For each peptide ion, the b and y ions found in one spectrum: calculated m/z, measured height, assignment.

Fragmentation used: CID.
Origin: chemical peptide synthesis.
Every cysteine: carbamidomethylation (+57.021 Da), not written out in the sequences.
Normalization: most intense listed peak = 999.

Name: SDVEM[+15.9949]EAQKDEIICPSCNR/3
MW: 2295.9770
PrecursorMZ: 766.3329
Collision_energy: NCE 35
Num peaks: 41
225.100 7 y3 2+
289.162 17 y2
302.135 14 b3
317.142 22 y5 2+
397.158 145 y6 2+
431.177 25 b4
449.193 54 y3
453.700 112 y7 2+
510.242 45 y8 2+
536.225 66 y4
575.240 81 b10 2+
578.213 61 b5
632.276 54 y10 2+
633.277 999 y5
639.761 447 b11 2+
696.303 881 b12 2+
696.324 881 y11 2+
707.255 65 b6
752.845 701 b13 2+
778.292 48 b7
793.308 861 y6
832.861 793 b14 2+
860.393 27 y14 2+
906.351 339 b8
906.392 339 y7
924.903 8 b16 2+
998.432 119 y16 2+
1004.918 23 b17 2+
1019.476 44 y8
1034.446 20 b9
1047.966 34 y17 2+
1061.940 29 b18 2+
1105.480 21 y18 2+
1148.519 19 y9
1149.473 20 b10
1263.546 9 y10
1278.515 75 b11
1391.599 112 b12
1391.641 112 y11
1504.684 78 b13
1664.714 3 b14

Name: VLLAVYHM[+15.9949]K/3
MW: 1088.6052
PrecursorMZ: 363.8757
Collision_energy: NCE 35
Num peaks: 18
147.113 37 y1
213.160 98 b2
216.107 1 y3 2+
294.148 6 y2
297.639 4 y4 2+
326.244 8 b3
347.173 22 y5 2+
382.692 55 y6 2+
397.281 6 b4
398.739 3 b7 2+
431.207 6 y3
439.234 999 y7 2+
472.257 1 b8 2+
495.776 220 y8 2+
496.349 220 b5
594.270 10 y4
693.339 9 y5
764.376 4 y6

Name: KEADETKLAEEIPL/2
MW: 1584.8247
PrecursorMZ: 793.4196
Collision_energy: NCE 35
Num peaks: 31
229.155 103 y2
258.145 4 b2
329.182 7 b3
342.239 20 y3
444.209 48 b4
458.243 5 b8 2+
471.281 5 y4
493.761 6 b9 2+
558.283 20 b10 2+
573.251 34 b5
600.324 11 y5
622.804 61 b11 2+
629.332 1 y11 2+
671.361 52 y6
674.299 34 b6
679.346 536 b12 2+
727.872 128 b13 2+
729.372 6 y13 2+
784.445 78 y7
802.394 33 b7
912.540 11 y8
915.478 61 b8
986.515 52 b9
1013.588 27 y9
1115.558 36 b10
1142.630 33 y10
1244.600 68 b11
1257.657 6 y11
1328.694 13 y12
1357.685 999 b12
1457.737 21 y13

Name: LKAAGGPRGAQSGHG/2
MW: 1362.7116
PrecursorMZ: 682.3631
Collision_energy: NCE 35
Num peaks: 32
213.098 39 y2
242.186 13 b2
270.120 23 y3
313.223 20 b3
357.152 49 y4
384.261 17 b4
385.189 5 y8 2+
440.262 6 b10 2+
441.282 21 b5
485.210 16 y5
490.736 13 y11 2+
498.303 13 b6
526.255 108 y12 2+
547.807 5 b12 2+
556.247 20 y6
561.774 533 y13 2+
576.318 24 b13 2+
595.356 6 b7
613.269 45 y7
625.821 75 y14 2+
644.847 999 b14 2+
751.457 40 b8
808.479 18 b9
866.423 77 y9
879.516 60 b10
923.444 84 y10
980.466 194 y11
1007.574 149 b11
1051.503 97 y12
1094.607 30 b12
1122.540 175 y13
1151.628 155 b13

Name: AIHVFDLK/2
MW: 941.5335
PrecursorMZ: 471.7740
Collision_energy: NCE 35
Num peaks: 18
147.113 28 y1
185.128 18 b2
211.132 1 b4 2+
260.197 737 y2
311.184 1 y5 2+
322.187 128 b3
342.179 58 b6 2+
375.224 14 y3
379.713 636 y6 2+
398.721 1 b7 2+
421.256 97 b4
436.255 24 y7 2+
522.292 74 y4
568.324 25 b5
621.361 164 y5
683.351 999 b6
758.420 128 y6
796.435 43 b7

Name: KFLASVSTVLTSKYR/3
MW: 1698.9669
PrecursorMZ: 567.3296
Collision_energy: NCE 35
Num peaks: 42
169.595 1 y2 2+
175.119 19 y1
195.131 1 b3 2+
230.650 3 b4 2+
233.642 26 y3 2+
274.166 5 b5 2+
276.171 55 b2
277.158 27 y4 2+
327.682 89 y5 2+
338.182 108 y2
367.216 8 b7 2+
389.255 41 b3
417.740 7 b8 2+
433.758 49 y7 2+
460.292 67 b4
466.277 110 y3
484.282 49 y8 2+
547.324 44 b5
553.309 246 y4
574.340 24 b11 2+
577.332 32 y10 2+
617.856 7 b12 2+
646.392 61 b6
654.357 625 y5
656.367 456 y12 2+
712.909 999 y13 2+
733.424 31 b7
763.435 30 b14 2+
767.441 498 y6
834.472 114 b8
866.509 96 y7
933.540 178 b9
967.557 62 y8
1046.625 46 b10
1054.589 150 y9
1147.672 10 b11
1153.658 21 y10
1234.704 13 b12
1240.690 19 y11
1311.727 19 y12
1362.799 1 b13
1424.811 1 y13

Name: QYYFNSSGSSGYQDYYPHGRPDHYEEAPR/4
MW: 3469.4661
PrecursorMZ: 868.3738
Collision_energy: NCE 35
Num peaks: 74
272.172 10 y2
292.129 36 b2
301.144 2 y7 3+
301.151 2 y5 2+
339.486 20 y8 3+
343.209 39 y3
382.682 4 y6 2+
451.212 65 y7 2+
455.193 57 b3
472.251 52 y4
488.564 50 y12 3+
508.725 19 y8 2+
520.915 169 y13 3+
557.252 81 y9 2+
575.269 64 y14 3+
601.294 32 y5
602.261 22 b4
629.624 276 y15 3+
635.302 31 y10 2+
663.813 67 y11 2+
667.966 89 y16 3+
716.304 45 b5
732.342 53 y12 2+
764.357 79 y6
780.869 999 y13 2+
786.666 207 b20 3+
803.336 41 b6
813.025 413 y20 3+
842.035 368 y21 3+
857.360 153 b22 3+
861.042 158 y22 3+
862.400 54 y14 2+
890.368 761 b7
901.416 347 y7
903.046 70 b23 3+
919.064 981 y24 3+
943.932 104 y15 2+
947.389 36 b8
957.078 609 y25 3+
957.400 609 b24 3+
1000.415 104 b25 3+
1001.446 211 y16 2+
1006.101 595 y26 3+
1016.443 82 y8
1034.421 32 b9
1060.455 968 y27 3+
1065.475 277 y17 2+
1101.445 34 b19 2+
1113.496 58 y9
1121.453 54 b10
1147.006 39 y18 2+
1175.517 126 y19 2+
1178.475 45 b11
1179.496 60 b20 2+
1219.033 78 y20 2+
1228.022 8 b21 2+
1269.597 3 y10
1285.536 6 b22 2+
1291.060 19 y22 2+
1326.619 10 y11
1341.538 23 b12
1378.092 8 y24 2+
1435.114 9 y25 2+
1435.597 9 b24 2+
1463.677 2 y12
1469.597 9 b13
1508.648 3 y26 2+
1560.730 11 y13
1564.640 6 b26 2+
1584.624 3 b14
1590.179 14 y27 2+
1600.158 2 b27 2+
1671.711 3 y28 2+
1747.687 2 b15

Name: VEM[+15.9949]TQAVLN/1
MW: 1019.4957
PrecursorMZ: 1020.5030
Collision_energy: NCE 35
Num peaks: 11
345.213 3 y3
376.154 29 b3
477.201 13 b4
544.309 12 y5
605.260 123 b5
645.357 8 y6
676.297 283 b6
775.365 832 b7
792.392 29 y7
888.450 999 b8
921.435 5 y8